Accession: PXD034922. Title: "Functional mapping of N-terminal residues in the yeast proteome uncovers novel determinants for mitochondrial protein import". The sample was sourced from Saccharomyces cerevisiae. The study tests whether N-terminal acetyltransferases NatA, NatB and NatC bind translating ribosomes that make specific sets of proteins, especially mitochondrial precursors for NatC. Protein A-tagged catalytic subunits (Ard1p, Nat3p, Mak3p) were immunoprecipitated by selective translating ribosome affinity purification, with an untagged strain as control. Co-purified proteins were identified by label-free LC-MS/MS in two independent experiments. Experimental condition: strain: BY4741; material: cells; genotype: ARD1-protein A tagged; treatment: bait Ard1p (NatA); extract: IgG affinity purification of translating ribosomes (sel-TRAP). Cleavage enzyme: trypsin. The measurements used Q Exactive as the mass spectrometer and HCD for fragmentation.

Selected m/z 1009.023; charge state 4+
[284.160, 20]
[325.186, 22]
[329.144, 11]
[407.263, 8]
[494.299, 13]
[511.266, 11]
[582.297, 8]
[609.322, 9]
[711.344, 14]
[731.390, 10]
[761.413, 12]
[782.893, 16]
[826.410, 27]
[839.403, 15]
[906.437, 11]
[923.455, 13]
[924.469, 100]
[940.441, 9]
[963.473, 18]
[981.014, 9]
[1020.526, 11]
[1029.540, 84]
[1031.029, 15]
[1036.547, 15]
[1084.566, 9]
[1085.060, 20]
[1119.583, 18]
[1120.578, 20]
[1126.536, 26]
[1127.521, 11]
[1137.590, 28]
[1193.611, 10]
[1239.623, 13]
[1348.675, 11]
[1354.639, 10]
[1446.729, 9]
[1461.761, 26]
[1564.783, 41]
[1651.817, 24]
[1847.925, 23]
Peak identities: 761.413 is y7, 963.473 is y9, 1126.536 is y10, 1239.623 is y11, 1354.639 is y12, 1564.783 is y14, 782.893 is y14++, 1651.817 is y15, 826.410 is y15++, 924.469 is y17++, 981.014 is y18++, 1029.540 is y19++, 1193.611 is y22++, 923.455 is b9, 1036.547 is b10, 1137.590 is b11, 1348.675 is b13, 1461.761 is b14, 1847.925 is b17, 1020.526 is y19-H2O++, 1084.566 is y20-H2O++, 1085.060 is y20-NH3++, 906.437 is b9-NH3, 1119.583 is b11-H2O, 284.160 is int PVS, 325.186 is int PNL, 329.144 is int AEQ, 407.263 is int PLPV, 494.299 is int PLPVS, 511.266 is int PNLW, 609.322 is int PVSPLD, 711.344 is int PNLWAE, 1120.578 is b11-H2O iso1
Possible identities:
- VAIGNTYGFLTPNLWAEQPLPVSPLDIYSDEASAQKK (fairly high)
Monoisotopic mass: 4032.0520 Da | Cleavages seen: 17 of 36 | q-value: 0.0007 | Protein: Small ribosomal subunit protein uS5 (RPS2, P25443) | Residues: 216-252 | Cleavage: one end was not made by the enzyme